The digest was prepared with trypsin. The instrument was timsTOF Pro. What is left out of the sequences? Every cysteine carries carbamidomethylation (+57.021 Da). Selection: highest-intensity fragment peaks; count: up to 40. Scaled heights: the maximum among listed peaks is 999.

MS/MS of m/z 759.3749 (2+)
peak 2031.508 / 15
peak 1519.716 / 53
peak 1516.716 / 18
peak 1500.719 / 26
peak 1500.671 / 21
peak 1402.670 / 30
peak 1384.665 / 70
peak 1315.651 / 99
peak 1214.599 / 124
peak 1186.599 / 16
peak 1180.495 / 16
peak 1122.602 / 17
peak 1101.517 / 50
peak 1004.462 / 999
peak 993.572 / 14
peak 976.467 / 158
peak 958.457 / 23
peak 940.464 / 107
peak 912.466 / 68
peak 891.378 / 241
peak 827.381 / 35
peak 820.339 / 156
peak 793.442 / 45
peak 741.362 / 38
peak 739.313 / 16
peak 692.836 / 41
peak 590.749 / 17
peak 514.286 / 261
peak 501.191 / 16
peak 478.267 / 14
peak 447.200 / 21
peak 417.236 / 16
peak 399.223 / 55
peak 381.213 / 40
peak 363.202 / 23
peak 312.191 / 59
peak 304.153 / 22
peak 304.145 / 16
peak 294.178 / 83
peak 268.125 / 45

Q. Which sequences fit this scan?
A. {"RICQM[+15.9949]DAIPITSP": "firm, 99%"}

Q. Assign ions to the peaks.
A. {"int(PIT-H2O)": 294.178, "y3": 304.153, "int(PIT)": 312.191, "y4-H2O": 399.223, "y4": 417.236, "y5": 514.286, "b12-H2O^2": 692.836, "b6": 820.339, "b7-CH4SO": 827.381, "b7": 891.378, "b8-CH4SO": 940.464, "a8": 976.467, "b8": 1004.462, "b9": 1101.517, "a10": 1186.599, "b10": 1214.599, "b11": 1315.651, "b12-H2O": 1384.665, "b12": 1402.670}

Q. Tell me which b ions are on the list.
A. b6, b7, b8, b9, b10, b11 and b12.

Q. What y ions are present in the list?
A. y3, y4 and y5.